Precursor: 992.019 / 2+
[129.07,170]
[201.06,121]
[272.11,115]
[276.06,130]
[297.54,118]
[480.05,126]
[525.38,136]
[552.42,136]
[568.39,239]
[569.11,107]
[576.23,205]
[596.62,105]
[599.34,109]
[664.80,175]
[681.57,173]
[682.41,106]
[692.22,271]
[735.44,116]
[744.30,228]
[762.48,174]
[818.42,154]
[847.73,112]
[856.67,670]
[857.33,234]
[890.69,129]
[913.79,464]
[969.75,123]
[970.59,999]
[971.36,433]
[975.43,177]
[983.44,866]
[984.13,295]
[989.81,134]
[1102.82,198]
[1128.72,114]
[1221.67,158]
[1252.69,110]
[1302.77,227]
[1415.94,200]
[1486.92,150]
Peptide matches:
* (carb)-NNPQALAELRAPLFEEK, fair, 65%
Precursor neutral mass: 1982.023 Da
Fragment assignments:
y2: 276.06
y4: 552.42
y6: 762.48
y8: 989.81
y9: 1102.82
y11: 1302.77
y12: 1415.94
y13: 1486.92
y13^2+: 744.30
y15^2+: 856.67
y16^2+: 913.79
b2: 272.11
b5: 568.39
b6: 681.57
b10^2+: 576.23
b11: 1221.67
y15-18^2+: 847.73
b7-17: 735.44
prec-18^2+: 983.44

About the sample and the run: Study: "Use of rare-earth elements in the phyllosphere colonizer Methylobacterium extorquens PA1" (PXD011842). The biological material was derived from Methylorubrum extorquens PA1. Experimental condition: strain: PA1; material: bacterial cells. The digestion used trypsin. Instrument and fragmentation method: Orbitrap Fusion, HCD. Expect fragment mass errors of up to 0.5 m/z.